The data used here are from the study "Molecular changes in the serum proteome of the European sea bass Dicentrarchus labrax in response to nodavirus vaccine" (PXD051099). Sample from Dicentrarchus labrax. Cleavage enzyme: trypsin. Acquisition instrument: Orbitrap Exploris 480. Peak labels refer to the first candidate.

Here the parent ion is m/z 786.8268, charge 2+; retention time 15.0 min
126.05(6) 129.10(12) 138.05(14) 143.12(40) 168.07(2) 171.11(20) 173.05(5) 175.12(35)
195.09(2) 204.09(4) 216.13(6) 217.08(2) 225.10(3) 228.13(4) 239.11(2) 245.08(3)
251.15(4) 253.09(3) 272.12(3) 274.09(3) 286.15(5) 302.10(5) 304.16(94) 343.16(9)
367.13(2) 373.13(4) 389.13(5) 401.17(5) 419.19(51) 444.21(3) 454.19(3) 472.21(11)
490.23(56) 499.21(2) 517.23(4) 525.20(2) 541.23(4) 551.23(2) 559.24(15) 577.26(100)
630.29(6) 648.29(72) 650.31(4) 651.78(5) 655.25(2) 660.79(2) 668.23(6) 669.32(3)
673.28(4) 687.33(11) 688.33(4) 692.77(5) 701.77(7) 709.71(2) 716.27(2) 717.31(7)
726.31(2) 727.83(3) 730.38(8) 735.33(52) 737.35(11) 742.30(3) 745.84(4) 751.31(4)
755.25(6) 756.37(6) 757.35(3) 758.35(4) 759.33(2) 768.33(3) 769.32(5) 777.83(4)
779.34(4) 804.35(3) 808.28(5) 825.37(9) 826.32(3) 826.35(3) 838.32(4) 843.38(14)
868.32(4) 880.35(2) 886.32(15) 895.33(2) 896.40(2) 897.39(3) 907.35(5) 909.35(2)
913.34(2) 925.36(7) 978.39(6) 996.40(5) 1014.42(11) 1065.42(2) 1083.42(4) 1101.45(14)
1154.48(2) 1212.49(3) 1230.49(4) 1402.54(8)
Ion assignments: 175.12: y(1); 304.16: y(2); 419.19: y(3); 490.23: y(4); 577.26: y(5); 648.29: y(6); 735.33: y(7); 886.32: y(8); 1014.42: y(9); 1101.45: y(10); 551.23: y(10)²⁺; 1230.49: y(11); 1402.54: y(13); 701.77: y(13)²⁺; 751.31: y(14)²⁺; 171.11: b(2); 228.13: b(3); 343.16: b(4); 472.21: b(5); 559.24: b(6); 687.33: b(7); 838.32: b(8); 925.36: b(9); 996.40: b(10); 1083.42: b(11); 286.15: y(2)-H2O; 630.29: y(6)-H2O; 717.31: y(7)-H2O; 868.32: y(8)-H2O; 1212.49: y(11)-H2O; 692.77: y(13)-H2O²⁺; 742.30: y(14)-H2O²⁺; 454.19: b(5)-H2O; 541.23: b(6)-H2O; 669.32: b(7)-H2O; 907.35: b(9)-H2O; 978.39: b(10)-H2O; 1065.42: b(11)-H2O; 143.12: a(2); 444.21: a(5); 777.83: precursor-H2O²⁺; 173.05: int(GD); 216.13: int(SK); 217.08: int(ES); 245.08: int(DE); 272.12: int(VGD); 302.10: int(GDE); 367.13: int(SKC(+47.98)); 389.13: int(GDES); 401.17: int(VGDE)
Match: AVGDESKC(+47.98)SASADER
P(correct): 90%
Mods: trioxidation on C8; Molecular formula: C58H97N19O30S; Calculated monoisotopic mass: 1571.6369 Da; Matched intensity: 78%; Precursor neutral mass: 1571.639 Da; Residues the ladder does not order: none